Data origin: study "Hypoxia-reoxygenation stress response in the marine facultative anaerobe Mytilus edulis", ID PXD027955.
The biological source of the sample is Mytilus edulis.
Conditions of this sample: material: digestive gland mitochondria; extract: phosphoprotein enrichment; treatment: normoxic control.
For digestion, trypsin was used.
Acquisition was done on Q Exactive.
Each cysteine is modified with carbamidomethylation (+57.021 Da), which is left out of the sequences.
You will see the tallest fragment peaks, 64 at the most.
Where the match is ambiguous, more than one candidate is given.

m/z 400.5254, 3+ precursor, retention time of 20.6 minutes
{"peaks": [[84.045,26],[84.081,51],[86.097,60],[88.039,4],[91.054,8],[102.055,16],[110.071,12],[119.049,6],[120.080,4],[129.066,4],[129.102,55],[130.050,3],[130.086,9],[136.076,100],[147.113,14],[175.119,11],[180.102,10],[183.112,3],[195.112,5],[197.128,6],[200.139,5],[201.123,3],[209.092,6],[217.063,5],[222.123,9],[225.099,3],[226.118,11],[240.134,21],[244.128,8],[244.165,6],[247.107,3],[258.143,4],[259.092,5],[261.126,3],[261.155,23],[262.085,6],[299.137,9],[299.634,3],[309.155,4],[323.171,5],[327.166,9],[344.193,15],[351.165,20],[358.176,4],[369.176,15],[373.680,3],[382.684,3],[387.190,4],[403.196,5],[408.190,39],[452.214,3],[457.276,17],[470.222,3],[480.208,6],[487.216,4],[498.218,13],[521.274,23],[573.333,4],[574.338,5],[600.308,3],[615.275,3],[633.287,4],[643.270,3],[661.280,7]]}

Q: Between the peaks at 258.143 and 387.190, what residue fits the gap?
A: A gap of 129.047 fits glutamate (E), residue mass 129.043.

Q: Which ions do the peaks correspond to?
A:
ion	m/z
y1 +K	147.113
y2 +N	261.155
y3 +M(ox)	408.190
y4 +L	521.274
b2 +EK	258.143
b3 +E	387.190
y1-H2O	129.102
y1-NH3	130.086
y2-NH3	244.128
y3-CH4SO	344.193
y4-CH4SO	457.276
b2-H2O	240.134
b3-H2O	369.176
b4-H2O	498.218
b5-H2O	661.280
a1	102.055
internal-EE	259.092
internal-LM(ox)	261.126
internal-M(ox)N	262.085
E-H2O immonium	84.045
K-NH3 immonium	84.081
L/I immonium	86.097
Y immonium	136.076

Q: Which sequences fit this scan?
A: EKEEYLM(ox)NK
Assignment confidence: 99%
Alternative assignments: none in contention